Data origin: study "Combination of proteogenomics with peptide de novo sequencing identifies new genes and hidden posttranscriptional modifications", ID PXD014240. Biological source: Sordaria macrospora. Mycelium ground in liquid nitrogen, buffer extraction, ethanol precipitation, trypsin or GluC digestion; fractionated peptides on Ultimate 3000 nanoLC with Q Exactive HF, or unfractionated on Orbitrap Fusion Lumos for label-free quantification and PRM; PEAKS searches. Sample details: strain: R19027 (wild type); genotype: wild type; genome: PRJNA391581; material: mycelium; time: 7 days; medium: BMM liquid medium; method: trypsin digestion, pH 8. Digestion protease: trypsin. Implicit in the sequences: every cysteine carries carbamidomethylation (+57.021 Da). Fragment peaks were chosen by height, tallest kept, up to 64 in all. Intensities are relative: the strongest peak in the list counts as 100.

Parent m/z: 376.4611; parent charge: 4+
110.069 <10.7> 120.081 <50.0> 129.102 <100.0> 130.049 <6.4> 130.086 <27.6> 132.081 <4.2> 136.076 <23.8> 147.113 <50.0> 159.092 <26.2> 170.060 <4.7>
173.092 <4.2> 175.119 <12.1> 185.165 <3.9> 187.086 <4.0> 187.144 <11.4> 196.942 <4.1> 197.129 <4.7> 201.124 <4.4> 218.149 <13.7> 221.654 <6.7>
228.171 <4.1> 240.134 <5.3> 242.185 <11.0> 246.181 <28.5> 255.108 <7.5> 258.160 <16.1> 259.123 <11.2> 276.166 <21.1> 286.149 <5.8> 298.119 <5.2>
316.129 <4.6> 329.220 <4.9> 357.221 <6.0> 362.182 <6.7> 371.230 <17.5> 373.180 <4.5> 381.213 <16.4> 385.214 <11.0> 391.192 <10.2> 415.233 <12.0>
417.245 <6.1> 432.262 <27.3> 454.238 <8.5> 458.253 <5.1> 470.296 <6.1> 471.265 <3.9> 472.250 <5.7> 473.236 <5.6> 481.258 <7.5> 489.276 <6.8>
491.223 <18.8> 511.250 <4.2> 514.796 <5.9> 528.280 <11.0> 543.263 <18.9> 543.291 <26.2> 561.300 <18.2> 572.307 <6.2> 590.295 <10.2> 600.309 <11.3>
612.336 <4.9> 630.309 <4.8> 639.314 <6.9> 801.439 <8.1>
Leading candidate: LKEVGKDTAEWVK, 99%
Modified residues: none
Molecular formula: C68H111N17O21
Monoisotopic mass: 1501.8140 Da
Mass error: +0.8 ppm
Cleavages seen: 7 of 12
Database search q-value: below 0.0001
Order not fixed by the main ion series: L1-K2, G5-A9
What each peak is: 129.102 = y1-18, 147.113 = y1, 246.181 = y2, 130.086 = y1-17, 432.262 = y3, 159.092 = imm W, 543.291 = y4-18, 561.300 = y4, 371.230 = b3, 415.233 = y3-17, 242.185 = b2, 470.296 = b4, 228.171 = y2-18